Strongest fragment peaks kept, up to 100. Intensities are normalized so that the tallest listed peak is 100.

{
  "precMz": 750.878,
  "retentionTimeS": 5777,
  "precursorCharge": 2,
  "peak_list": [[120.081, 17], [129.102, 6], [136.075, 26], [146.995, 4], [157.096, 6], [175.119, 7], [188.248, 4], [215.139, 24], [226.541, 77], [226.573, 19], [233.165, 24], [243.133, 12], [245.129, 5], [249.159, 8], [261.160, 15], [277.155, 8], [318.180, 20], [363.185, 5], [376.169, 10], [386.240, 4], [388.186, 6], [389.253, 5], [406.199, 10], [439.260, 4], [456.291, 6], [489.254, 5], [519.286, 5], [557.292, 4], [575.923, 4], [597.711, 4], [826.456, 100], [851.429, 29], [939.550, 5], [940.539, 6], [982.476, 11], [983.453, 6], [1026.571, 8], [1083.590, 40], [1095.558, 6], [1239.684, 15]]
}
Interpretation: EIYLMPFMISEK
Confidence in the match: high
Elemental formula: C70H109N13O19S2; Explained intensity: 30%; Neutral mass: 1499.741 Da
Fragment matches:
120.081	F immonium
129.102	y1-H2O+
136.075	Y immonium
215.139	a2+
243.133	b2+
363.185	y3+
376.169	internal MPF
388.186	b3-H2O+
406.199	b3+
489.254	internal LMPF
519.286	b4+
851.429	y7+
982.476	y8+
1095.558	y9+
Probable second peptide in the scan: LFGVGSIPWSPLAR (2+, m/z 750.42): y1+ 175.119, b2+ 261.160, b3+ 318.180, y4+ 456.291, y7+ 826.456, y9+ 1026.571, y10+ 1083.590, y12+ 1239.684

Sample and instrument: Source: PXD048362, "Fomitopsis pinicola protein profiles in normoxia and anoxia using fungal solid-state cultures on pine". Taxonomy: Fomitopsis pinicola. Protease: trypsin. Measured on Orbitrap Exploris 480.